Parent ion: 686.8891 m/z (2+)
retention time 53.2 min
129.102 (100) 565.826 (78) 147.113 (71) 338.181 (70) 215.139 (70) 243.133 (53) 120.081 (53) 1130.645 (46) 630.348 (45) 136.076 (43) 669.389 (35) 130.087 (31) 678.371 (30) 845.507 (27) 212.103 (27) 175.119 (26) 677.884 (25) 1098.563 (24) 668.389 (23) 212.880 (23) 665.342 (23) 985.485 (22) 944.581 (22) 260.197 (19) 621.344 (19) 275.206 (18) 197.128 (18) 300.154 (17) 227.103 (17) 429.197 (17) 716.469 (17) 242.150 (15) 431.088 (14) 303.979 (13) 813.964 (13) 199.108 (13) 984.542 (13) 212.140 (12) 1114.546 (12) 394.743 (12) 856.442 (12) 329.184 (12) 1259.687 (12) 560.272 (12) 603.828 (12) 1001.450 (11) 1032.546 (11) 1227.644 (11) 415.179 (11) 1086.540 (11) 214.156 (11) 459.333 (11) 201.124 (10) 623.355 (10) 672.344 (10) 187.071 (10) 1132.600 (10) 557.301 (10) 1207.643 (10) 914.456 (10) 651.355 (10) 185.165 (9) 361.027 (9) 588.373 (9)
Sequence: IEGEGSVLQ[Deamidated]AKLK (prob. 0.99)
Mods: deamidation on Q9
Molecular formula: C60H105N15O21
Explained intensity: 50%
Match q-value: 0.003
Source protein: Major vault protein (MVP, Q14764)
Organism: Homo sapiens
Order taken from the database: G5-L8
Peak labels:
129.102  y_1-H2O
565.826  y_11^2
147.113  y_1
215.139  a_2
243.133  b_2
1130.645  y_11
630.348  y_12^2
130.087  y_1-NH3
678.371  p-NH3^2
677.884  p-H2O^2
985.485  b_10
944.581  y_9
260.197  y_2
621.344  y_12-H2O^2
300.154  b_3
429.197  b_4
329.184  Q[Deamidated]AK internal
1259.687  y_12
459.333  y_4
187.071  EG internal
557.301  b_11^2
914.456  b_9
588.373  y_5

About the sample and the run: Sample origin: Homo sapiens. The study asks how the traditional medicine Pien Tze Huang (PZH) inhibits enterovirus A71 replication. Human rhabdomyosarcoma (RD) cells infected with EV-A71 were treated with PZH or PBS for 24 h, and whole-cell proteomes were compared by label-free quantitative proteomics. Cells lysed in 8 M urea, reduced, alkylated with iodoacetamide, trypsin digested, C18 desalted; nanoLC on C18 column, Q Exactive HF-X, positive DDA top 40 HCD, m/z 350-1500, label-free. Conditions of this sample: run type: blank. Enzymatic digestion was performed using trypsin. Ions fragmented via HCD.